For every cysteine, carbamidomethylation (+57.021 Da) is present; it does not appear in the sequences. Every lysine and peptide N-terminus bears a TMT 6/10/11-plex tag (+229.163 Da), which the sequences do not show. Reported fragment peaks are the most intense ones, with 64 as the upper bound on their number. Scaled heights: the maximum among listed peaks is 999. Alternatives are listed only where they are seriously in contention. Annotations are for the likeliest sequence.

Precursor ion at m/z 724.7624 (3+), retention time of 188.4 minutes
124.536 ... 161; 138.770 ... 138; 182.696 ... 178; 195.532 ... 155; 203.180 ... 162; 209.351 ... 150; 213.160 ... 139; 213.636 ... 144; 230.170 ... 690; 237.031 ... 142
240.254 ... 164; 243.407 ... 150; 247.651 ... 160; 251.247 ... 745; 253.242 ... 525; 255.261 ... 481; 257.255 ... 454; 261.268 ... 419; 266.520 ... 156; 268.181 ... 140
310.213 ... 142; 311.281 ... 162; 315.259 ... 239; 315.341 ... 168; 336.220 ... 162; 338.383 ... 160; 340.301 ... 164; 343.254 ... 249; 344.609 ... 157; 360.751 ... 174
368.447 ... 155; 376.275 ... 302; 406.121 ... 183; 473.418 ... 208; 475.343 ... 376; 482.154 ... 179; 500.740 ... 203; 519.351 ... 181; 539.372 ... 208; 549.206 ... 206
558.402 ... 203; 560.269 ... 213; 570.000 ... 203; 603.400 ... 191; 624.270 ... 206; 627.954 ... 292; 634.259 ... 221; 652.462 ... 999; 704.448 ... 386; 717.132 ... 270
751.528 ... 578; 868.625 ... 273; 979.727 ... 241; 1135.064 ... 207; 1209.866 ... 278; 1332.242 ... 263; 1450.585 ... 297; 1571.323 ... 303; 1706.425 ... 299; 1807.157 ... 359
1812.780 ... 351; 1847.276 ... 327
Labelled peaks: 376.275 y1+ +K, 475.343 y2+ +V, 603.400 y3+ +Q, 704.448 y4+ +T, 343.254 b1+ +I, 539.372 b3+ +PV, 652.462 b4+ +I, 751.528 b5+ +V, 315.259 a1+, 310.213 internal PVI, 230.170 whole tag
Putative peptide: IPVIVLDCDTITQVK, probability 99%
PTMs: only the fixed ones
Formula: C92[13C]8H172N20[15N]2O28S
Theoretical neutral mass: 2171.2641 Da
Precursor error: +0.6 ppm
Explained intensity: 27%
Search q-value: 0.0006
Species: Mytilus galloprovincialis
Order taken from the database: P2-V3, L6-I11

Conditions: organism=Mytilus galloprovincialis. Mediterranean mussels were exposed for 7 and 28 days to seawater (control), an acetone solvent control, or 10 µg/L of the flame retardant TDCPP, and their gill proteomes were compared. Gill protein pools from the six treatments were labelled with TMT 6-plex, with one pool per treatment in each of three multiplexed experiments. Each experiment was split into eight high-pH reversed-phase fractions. Digestion protease: trypsin. Acquisition was done on LTQ Orbitrap Elite.